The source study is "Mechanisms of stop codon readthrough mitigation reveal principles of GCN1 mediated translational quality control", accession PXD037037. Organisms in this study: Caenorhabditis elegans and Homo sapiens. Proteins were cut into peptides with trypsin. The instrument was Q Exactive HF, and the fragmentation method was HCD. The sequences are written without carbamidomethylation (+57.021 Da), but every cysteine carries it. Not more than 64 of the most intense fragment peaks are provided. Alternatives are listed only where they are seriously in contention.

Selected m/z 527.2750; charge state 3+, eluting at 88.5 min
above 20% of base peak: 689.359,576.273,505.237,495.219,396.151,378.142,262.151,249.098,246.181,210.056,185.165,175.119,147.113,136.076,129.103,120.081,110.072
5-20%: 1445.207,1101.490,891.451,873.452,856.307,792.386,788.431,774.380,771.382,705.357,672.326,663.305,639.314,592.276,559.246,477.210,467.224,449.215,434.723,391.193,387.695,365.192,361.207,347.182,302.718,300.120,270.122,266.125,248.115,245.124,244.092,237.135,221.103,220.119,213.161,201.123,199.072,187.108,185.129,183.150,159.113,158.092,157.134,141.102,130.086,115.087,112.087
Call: EEHVPLSVLANESR
Confidence: 0.99
Modified residues: none | Formula: C67H110N20O24 | Error: +1.9 ppm | Bonds covered: 11 of 13 | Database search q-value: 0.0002
Ions assigned: immonium H (110.072); immonium R-NH3 (112.087); internal LA-CO (157.134); y1-NH3 (158.092); internal SV-CO (159.113); y1 (175.119); internal LA (185.129); internal VL-CO (185.165); internal SV (187.108); internal LS (201.123); internal VL (213.161); internal HV (237.135); internal NE (244.092); y2-NH3 (245.124); b4++ (248.115); y2 (262.151); b3-H2O (378.142); b7-H2O++ (387.695); y3 (391.193); b3 (396.151); a4 (467.224); b4-H2O (477.210); b4 (495.219); y4 (505.237); y5-NH3 (559.246); y5 (576.273); b5 (592.276); y6-NH3 (672.326); y6 (689.359); b6 (705.357); b7-H2O (774.380); y7 (788.431); b7 (792.386); b8-H2O (873.452); b8 (891.451)